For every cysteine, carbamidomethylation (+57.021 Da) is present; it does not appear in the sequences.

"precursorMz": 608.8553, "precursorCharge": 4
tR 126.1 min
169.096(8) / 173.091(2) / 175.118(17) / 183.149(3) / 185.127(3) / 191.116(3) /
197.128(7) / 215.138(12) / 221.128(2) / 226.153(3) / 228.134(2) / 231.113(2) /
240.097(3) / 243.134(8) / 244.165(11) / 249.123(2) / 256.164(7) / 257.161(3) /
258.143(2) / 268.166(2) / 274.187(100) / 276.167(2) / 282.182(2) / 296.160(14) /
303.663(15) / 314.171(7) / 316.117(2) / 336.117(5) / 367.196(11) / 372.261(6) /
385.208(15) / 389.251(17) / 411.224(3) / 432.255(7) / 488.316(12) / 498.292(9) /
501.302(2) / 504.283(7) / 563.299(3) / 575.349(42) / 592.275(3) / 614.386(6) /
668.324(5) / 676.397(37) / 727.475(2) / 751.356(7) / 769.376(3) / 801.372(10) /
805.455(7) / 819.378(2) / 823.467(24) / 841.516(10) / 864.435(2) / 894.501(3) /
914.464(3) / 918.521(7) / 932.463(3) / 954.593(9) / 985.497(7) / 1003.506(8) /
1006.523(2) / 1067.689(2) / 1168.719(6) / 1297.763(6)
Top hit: EIAAIVPALEQETILNLLEKPK
Chance of being right: 99%
Modifications: none
Calculated mass: 2431.3938 Da
Matched intensity: 36%
Cleavages seen: 15 of 21
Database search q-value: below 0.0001
Protein: Arginine--tRNA ligase (argS, Q8DRW2)
Protein's organism: Streptococcus mutans
Order taken from the database: E1-I2, P7-Q11, P21-K22
Fragment ions:
169.096(8) none / 173.091(2) none / 175.118(17) none / 183.149(3) none / 185.127(3) none / 191.116(3) none /
197.128(7) none / 215.138(12) a2 / 221.128(2) none / 226.153(3) y2-H2O / 228.134(2) none / 231.113(2) none /
240.097(3) none / 243.134(8) b2 / 244.165(11) y2 / 249.123(2) none / 256.164(7) IAA internal / 257.161(3) none /
258.143(2) none / 268.166(2) VPA internal / 274.187(100) none / 276.167(2) none / 282.182(2) PAL internal / 296.160(14) b3-H2O /
303.663(15) none / 314.171(7) b3 / 316.117(2) none / 336.117(5) none / 367.196(11) b4-H2O / 372.261(6) y3 /
385.208(15) b4 / 389.251(17) none / 411.224(3) PALE internal / 432.255(7) none / 488.316(12) none / 498.292(9) b5 /
501.302(2) y4 / 504.283(7) none / 563.299(3) none / 575.349(42) none / 592.275(3) none / 614.386(6) y5 /
668.324(5) PALEQE internal / 676.397(37) b7-H2O / 727.475(2) y6 / 751.356(7) none / 769.376(3) none / 801.372(10) none /
805.455(7) none / 819.378(2) none / 823.467(24) none / 841.516(10) y7 / 864.435(2) none / 894.501(3) none /
914.464(3) none / 918.521(7) y16^2 / 932.463(3) none / 954.593(9) y8 / 985.497(7) none / 1003.506(8) none /
1006.523(2) none / 1067.689(2) y9 / 1168.719(6) y10 / 1297.763(6) y11
Likely also present: EADIKFDLAFTSVLTR [z=3] - 175.118 is y1, 276.167 is y2, 389.251 is y3, 488.316 is y4, 575.349 is y5, 823.467 is y7, 894.501 is y8, 1003.506 is b9

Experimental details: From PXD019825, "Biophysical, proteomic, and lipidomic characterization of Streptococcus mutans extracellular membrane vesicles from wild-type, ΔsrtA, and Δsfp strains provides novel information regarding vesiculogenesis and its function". Sample organism: Streptococcus mutans serotype C. Protease for the digest: trypsin. Measured on Q Exactive HF.